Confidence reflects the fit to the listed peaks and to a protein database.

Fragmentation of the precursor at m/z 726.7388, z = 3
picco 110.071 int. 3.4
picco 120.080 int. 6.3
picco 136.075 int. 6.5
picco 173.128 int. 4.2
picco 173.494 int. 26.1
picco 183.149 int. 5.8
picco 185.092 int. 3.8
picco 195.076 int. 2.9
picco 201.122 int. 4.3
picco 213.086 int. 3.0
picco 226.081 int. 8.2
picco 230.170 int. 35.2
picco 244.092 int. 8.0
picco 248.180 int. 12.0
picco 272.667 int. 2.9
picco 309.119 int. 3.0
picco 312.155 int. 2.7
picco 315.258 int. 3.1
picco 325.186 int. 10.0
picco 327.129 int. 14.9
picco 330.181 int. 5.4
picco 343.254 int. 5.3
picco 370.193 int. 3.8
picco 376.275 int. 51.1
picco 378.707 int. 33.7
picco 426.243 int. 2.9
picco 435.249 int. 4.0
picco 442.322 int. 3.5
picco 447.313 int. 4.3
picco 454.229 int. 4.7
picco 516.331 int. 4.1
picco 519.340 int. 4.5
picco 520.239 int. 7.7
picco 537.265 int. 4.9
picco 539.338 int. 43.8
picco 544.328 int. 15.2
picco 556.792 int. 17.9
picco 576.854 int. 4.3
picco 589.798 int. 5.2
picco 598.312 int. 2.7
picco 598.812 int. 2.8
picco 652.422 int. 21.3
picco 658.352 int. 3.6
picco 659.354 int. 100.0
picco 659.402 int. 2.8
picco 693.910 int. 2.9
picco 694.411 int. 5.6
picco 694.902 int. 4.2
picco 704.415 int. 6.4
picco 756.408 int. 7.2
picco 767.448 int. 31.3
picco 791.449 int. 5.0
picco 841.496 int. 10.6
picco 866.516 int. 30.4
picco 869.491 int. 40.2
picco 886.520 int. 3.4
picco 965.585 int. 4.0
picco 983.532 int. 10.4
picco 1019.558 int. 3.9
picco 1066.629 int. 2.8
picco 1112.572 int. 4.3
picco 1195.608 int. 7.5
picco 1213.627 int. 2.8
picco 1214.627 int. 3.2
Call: (+229.16)-NK(+72.02)DPLNETVVDLYK(+229.16)
Confidence: 75%
Could also be: something else (25%)
Neutral mass: 2177.195 Da
Peak labels: 136.075 -> Imm-Y | 173.128 -> int TV-CO | 185.092 -> int DP-CO | 201.122 -> int TV | 213.086 -> int DP | 226.081 -> int NE-H2O | 230.170 -> whole tag | 244.092 -> int NE | 272.667 -> b2++ | 325.186 -> int PLN | 330.181 -> b3++ | 370.193 -> b4-NH3++ | 376.275 -> y1 | 378.707 -> b4++ | 426.243 -> b5-H2O++ | 435.249 -> b5++ | 454.229 -> int PLNE | 516.331 -> a2 | 539.338 -> y2 | 544.328 -> b2 | 556.792 -> b7++ | 598.312 -> b8-H2O++ | 598.812 -> b8-H2O++ isotope | 652.422 -> y3 | 659.354 -> b3 | 756.408 -> b4 | 767.448 -> y4 | 841.496 -> a5 | 866.516 -> y5 | 869.491 -> b5 | 965.585 -> y6 | 983.532 -> b6 | 1066.629 -> y7 | 1112.572 -> b7 | 1195.608 -> b8-H2O | 1213.627 -> b8 | 1214.627 -> b8 isotope

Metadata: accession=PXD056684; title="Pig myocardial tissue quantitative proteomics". The origin of the sample is Sus scrofa domesticus. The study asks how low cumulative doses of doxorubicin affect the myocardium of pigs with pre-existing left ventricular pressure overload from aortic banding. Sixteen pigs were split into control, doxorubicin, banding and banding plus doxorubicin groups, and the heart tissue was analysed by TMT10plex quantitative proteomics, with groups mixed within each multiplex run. The sample: strain: Large White; material: myocardial tissue. Protease: trypsin. Instrument: Orbitrap Fusion; fragmentation: HCD.